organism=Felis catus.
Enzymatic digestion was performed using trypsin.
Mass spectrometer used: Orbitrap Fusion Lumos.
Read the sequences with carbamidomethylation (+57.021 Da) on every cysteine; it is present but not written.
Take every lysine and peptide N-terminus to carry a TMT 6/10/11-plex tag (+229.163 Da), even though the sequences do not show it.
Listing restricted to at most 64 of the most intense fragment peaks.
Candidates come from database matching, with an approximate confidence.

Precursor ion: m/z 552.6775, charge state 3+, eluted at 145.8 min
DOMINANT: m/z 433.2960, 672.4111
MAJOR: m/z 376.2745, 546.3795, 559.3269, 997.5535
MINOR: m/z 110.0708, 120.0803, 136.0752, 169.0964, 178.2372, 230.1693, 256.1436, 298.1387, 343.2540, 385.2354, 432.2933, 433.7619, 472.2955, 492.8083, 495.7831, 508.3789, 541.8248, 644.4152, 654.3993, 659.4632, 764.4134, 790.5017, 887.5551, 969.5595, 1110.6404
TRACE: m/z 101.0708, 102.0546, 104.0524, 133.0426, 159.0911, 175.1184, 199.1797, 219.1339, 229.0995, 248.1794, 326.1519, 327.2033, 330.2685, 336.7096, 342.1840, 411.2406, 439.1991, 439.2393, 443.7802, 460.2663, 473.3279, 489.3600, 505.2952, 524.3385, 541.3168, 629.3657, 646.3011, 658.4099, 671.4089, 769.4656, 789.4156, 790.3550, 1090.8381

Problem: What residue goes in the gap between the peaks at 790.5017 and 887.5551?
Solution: gap=97.0534; residue=proline (P); residue mass=97.0528

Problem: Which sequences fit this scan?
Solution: IESLPPMIIGK
Chance of being right: 99%

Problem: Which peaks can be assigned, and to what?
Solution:
102.0546,imm(E)
104.0524,imm(M)
229.0995,PM internal
230.1693,cleaved tag
326.1519,PPM internal
342.1840,PMI internal
343.2540,b1
376.2745,y1
433.2960,y2
439.2393,LPPM internal
472.2955,b2
492.8083,y7²⁺
541.3168,b3-H2O
546.3795,y3
559.3269,b3
644.4152,a4
654.3993,b4-H2O
659.4632,y4
672.4111,b4
769.4656,b5
790.5017,y5
887.5551,y6
969.5595,a7
997.5535,b7
1110.6404,b8

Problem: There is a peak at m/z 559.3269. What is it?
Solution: You are looking at b3 at m/z 559.3269, which corresponds to the first 3 residues (IES), charge 1+.